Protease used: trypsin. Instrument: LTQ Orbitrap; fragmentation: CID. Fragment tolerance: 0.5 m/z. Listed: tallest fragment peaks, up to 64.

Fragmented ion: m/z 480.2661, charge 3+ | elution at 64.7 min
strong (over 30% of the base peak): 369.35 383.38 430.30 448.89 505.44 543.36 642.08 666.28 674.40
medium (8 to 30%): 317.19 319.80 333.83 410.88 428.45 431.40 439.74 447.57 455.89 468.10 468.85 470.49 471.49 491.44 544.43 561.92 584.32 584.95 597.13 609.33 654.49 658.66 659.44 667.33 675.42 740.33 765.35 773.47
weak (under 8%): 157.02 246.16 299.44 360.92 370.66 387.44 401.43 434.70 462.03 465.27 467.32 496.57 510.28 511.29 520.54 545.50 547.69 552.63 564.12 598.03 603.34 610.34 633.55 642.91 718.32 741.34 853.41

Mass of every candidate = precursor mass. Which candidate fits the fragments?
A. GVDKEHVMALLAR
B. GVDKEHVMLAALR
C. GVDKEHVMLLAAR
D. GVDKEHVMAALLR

Chosen: C (GVDKEHVMLLAAR).

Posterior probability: 0.99
Matched peaks: 246.16 y2 | 317.19 y3 | 430.30 y4 | 543.36 y5 | 674.40 y6 | 773.47 y7 | 387.44 y7++ | 455.89 y8++ | 584.32 y10++ | 642.08 y11++ | 428.45 y11+++ | 666.28 b6 | 333.83 b6++ | 765.35 b7 | 383.38 b7++ | 448.89 b8++ | 505.44 b9++ | 561.92 b10++ | 439.74 b8-H2O++ | 431.40 y4 isotope | 544.43 y5 isotope | 667.33 b6 isotope | 675.42 y6 isotope